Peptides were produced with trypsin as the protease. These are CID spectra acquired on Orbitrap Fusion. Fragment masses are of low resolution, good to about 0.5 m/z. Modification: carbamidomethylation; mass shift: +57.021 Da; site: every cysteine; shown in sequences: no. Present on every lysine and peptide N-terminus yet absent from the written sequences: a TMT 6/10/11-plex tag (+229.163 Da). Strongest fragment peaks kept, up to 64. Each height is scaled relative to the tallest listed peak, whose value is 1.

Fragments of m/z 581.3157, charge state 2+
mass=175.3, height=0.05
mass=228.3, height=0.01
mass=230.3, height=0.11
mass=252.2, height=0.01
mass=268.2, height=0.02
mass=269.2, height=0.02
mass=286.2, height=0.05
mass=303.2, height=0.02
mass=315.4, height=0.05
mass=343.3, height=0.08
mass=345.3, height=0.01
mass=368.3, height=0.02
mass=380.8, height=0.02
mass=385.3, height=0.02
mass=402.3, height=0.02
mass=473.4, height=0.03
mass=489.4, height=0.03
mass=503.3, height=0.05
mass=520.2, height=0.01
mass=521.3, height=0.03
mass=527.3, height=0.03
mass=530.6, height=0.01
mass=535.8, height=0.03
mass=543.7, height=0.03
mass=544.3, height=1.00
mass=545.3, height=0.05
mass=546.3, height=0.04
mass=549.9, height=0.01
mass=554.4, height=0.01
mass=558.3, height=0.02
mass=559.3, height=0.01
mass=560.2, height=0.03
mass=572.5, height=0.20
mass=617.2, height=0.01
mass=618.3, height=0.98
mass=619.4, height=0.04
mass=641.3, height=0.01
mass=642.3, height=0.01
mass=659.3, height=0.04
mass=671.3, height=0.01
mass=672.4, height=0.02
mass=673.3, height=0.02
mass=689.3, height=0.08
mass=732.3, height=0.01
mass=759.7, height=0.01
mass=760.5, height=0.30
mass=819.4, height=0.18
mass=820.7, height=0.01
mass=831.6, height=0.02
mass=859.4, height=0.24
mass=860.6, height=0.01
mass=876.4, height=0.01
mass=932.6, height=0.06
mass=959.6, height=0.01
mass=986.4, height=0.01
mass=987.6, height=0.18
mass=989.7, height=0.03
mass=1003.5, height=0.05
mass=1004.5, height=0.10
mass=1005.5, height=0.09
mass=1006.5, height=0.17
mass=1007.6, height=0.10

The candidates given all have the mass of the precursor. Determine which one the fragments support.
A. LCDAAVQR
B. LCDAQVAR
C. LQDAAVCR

Candidate A.

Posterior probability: 99%
Fragment assignments: 175.3 y1 | 402.3 y3 | 473.4 y4 | 544.3 y5 | 659.3 y6 | 819.4 y7 | 343.3 b1 | 503.3 b2 | 618.3 b3 | 689.3 b4 | 760.5 b5 | 859.4 b6 | 987.6 b7 | 286.2 y2-NH3 | 527.3 y5-NH3 | 315.4 a1 | 572.5 precursor-H2O^2 | 545.3 y5 isotope | 619.4 b3 isotope | 860.6 b6 isotope